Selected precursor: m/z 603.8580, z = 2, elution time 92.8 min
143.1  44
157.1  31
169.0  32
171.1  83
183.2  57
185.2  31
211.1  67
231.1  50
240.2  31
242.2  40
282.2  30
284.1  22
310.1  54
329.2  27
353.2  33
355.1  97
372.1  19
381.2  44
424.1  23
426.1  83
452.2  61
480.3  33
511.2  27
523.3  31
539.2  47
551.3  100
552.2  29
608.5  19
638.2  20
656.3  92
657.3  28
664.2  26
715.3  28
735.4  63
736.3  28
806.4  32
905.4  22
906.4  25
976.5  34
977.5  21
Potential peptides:
  AVAPLVPAADALV, probability 99%
Modified residues: none
Theoretical neutral mass: 1205.7020 Da
Intensity explained: 39%
Cleavages seen: 6 of 12
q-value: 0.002
Neutral mass: 1205.701 Da
Order not fixed by the main ion series: A1-V2, P4-L5, P7-D10, L12-V13
Peak annotations: 231.1 is y2 | 656.3 is y7 | 171.1 is b2 | 242.2 is b3 | 452.2 is b5 | 551.3 is b6 | 905.4 is b10 | 976.5 is b11 | 284.1 is y3-H2O | 143.1 is a2 | 424.1 is a5 | 552.2 is b6 M+1 | 657.3 is y7 M+1 | 977.5 is b11 M+1

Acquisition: The enzyme used for digestion was trypsin. Instrument: Orbitrap Fusion; fragmentation: HCD. Fragment masses are of low resolution, good to about 0.5 m/z.